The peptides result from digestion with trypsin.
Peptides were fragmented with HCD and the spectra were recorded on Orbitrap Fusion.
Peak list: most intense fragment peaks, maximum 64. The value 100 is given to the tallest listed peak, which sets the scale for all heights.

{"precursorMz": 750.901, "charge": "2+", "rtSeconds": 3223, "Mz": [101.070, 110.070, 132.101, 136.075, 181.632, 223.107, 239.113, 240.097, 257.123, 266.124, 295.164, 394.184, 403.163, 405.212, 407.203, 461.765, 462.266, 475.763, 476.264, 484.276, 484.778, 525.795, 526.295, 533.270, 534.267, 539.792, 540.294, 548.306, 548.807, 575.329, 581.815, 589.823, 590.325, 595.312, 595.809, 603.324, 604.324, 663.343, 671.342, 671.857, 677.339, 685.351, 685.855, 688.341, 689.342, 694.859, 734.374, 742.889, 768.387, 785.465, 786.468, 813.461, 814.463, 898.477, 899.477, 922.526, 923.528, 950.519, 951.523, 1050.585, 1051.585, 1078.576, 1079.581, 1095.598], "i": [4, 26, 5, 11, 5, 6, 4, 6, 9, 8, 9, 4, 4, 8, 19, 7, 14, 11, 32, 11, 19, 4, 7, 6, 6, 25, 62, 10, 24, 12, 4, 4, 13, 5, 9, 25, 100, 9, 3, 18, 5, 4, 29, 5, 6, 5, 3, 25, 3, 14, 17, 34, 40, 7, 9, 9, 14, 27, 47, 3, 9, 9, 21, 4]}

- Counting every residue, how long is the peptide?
  12 residues in total.

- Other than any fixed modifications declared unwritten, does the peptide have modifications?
  No.

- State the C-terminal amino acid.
  It is leucine or isoleucine (L/I).

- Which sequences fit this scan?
  SYRPVPLHQQYI
Chance of being right: 99%

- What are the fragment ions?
  813.46 b7
950.52 b8
110.07 Imm-H
603.32 b5
539.79 b9^2
407.20 b3
785.47 a7
575.33 a5
475.76 b8^2
136.08 Imm-Y
922.53 a8
1078.58 b9
295.16 y2
405.21 y3-H2O
898.48 y7
533.27 y4-H2O
223.11 a2
688.34 y5
132.10 y1
595.31 b10-NH3^2
101.07 Imm-Q
394.18 int HQQ
685.35 b11^2
1050.59 a9

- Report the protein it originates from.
  DExH-box ATP-dependent RNA helicase DExH12 (BRR2A, Q9SYP1), residues 703 to 714 (shared; other genes: 3).